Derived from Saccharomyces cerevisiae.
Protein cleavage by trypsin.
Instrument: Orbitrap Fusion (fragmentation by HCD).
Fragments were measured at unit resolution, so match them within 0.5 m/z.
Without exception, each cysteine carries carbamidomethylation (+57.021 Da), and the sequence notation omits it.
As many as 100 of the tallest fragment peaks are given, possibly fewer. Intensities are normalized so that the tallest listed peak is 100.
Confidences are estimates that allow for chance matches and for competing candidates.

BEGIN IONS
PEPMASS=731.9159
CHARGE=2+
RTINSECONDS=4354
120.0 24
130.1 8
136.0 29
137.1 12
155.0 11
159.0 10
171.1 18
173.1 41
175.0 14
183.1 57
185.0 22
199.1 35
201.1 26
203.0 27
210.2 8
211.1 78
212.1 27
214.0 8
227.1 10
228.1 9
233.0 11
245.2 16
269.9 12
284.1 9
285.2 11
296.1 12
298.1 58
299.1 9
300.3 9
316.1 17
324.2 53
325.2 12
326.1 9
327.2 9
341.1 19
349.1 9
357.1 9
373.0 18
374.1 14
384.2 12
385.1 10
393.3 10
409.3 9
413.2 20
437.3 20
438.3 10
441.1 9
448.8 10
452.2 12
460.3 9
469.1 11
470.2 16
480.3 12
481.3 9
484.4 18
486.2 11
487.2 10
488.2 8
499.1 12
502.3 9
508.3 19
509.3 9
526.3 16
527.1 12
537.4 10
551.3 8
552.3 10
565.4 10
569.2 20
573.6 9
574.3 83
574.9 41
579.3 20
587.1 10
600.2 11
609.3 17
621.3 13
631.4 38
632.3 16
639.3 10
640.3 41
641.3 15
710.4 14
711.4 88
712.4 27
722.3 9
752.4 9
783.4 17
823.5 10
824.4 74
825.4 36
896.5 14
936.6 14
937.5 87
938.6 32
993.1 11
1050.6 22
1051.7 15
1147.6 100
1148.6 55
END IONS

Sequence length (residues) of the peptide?
Length: 14 residues.

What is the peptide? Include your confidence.
DSLPLLLAAVEEGK[Label:13C(6)15N(2)] - near certain

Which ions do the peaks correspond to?
155.0: y1 | 175.0: a2 | 185.0: b2-H2O | 203.0: b2 | 212.1: y2 | 298.1: b3-H2O | 316.1: b3 | 341.1: y3 | 413.2: b4 | 452.2: y4-H2O | 470.2: y4 | 508.3: b5-H2O | 526.3: b5 | 551.3: y5-H2O | 569.2: y5 | 574.3: y11++ | 621.3: b6-H2O | 639.3: b6 | 640.3: y6 | 641.3: y6 13C | 711.4: y7 | 712.4: y7 13C | 752.4: b7 | 823.5: b8 | 824.4: y8 | 825.4: y8 13C | 937.5: y9 | 938.6: y9 13C | 1050.6: y10 | 1051.7: y10 13C | 1147.6: y11 | 1148.6: y11 13C

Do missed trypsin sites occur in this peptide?
It has none.

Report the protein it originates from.
Multifunctional protein URA2 (URA2, P07259), residues 1742 to 1755.

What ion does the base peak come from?
m/z 1147.6 is due to y11, that is, the last 11 residues (PLLLAAVEEGK), charge 1+.

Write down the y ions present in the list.
y1, y2, y3, y4, y5, y6, y7, y8, y9, y10 and y11.